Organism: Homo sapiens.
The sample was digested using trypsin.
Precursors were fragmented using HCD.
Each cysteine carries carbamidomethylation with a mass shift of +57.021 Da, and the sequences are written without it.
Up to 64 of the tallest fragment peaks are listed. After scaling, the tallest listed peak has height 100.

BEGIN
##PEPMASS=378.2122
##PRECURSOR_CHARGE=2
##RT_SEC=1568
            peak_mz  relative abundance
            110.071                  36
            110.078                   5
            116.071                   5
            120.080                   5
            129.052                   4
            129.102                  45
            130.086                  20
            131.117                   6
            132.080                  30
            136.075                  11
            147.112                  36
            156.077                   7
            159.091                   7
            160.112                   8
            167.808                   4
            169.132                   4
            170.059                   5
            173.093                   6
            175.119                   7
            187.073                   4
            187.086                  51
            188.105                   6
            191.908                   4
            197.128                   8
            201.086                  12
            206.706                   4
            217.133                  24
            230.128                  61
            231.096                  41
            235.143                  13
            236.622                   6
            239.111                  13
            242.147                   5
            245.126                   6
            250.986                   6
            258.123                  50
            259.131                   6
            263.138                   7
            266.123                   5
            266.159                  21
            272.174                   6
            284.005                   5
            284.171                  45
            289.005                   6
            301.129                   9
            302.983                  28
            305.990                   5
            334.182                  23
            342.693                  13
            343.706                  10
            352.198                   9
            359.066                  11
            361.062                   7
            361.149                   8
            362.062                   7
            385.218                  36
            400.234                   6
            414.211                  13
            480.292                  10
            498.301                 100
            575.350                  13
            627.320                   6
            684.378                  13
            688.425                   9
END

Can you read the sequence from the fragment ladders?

Charge 2+ and m/z 378.2122 put the neutral mass of the precursor at 754.410 Da.

y series, read from the C-terminus, beginning at water plus a proton (19.018):
y1 147.112: +128.094 = K
y2 284.171: +137.059 = H
y3 385.218: +101.047 = T
y4 498.301: +113.083 = L/I
y5 684.378: +186.077 = W
From: last y ion; to: whole peptide (MH+); difference: 71.04 = A

AWITHK is the matched peptide, and its calculated mass is 754.413 Da. The masses do not tell L from I, so that choice is not read from the ladders.

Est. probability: 99%
Peak labels: 147.112 y1 | 284.171 y2 | 385.218 y3 | 498.301 y4 | 684.378 y5 | 342.693 y5^2 | 258.123 b2 | 129.102 y1-18 | 130.086 y1-17 | 266.159 y2-18 | 480.292 y4-18 | 334.182 y5-17^2 | 230.128 a2 | 239.111 internal TH | 352.198 internal ITH | 110.071 H immonium | 159.091 W immonium